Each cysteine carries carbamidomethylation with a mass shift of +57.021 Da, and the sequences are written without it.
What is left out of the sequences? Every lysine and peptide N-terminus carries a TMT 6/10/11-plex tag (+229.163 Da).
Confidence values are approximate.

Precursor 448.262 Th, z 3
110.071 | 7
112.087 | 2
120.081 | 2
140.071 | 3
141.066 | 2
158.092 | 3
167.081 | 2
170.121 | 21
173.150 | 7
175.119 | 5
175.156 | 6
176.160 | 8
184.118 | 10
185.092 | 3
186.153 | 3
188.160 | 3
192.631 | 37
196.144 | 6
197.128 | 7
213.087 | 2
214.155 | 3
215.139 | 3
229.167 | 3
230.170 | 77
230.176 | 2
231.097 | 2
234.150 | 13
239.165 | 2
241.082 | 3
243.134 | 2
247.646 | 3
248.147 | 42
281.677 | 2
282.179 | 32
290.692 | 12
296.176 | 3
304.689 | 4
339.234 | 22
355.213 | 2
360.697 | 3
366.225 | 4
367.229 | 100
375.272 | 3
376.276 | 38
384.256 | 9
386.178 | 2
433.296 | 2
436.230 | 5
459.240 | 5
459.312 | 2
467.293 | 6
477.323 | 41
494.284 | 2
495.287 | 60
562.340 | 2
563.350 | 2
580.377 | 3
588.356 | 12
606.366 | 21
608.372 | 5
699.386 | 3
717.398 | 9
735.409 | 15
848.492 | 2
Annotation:
y1	376.276
y2	477.323
y2++	239.165
y3	606.366
y4	735.409
y5	848.492
b1	367.229
b1++	184.118
b2	495.287
b2++	248.147
b3	608.372
b3++	304.689
y2-H2O	459.312
y3-H2O	588.356
y4-H2O	717.398
b3-NH3++	296.176
b4-NH3++	360.697
a1	339.234
a2	467.293
a3	580.377
ET-H2O internal	213.087
LE-CO internal	215.139
ET internal	231.097
LE internal	243.134
Imm-H	110.071
tag ion	230.170
Likeliest peptide: HQLEETK
Conf.: 0.99
Alternatives: nothing close
Modifications: only the fixed ones
Matched intensity: 68%
Backbone bonds with an ion: 6 of 6
Organism: Homo sapiens
Neutral mass: 1341.764 Da

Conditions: The sample originates from Homo sapiens. Sample details: run type: fraction series; material: cells; fraction: 2. The protein sample was treated with trypsin for digestion. Instrument: Q Exactive HF; fragmentation: HCD.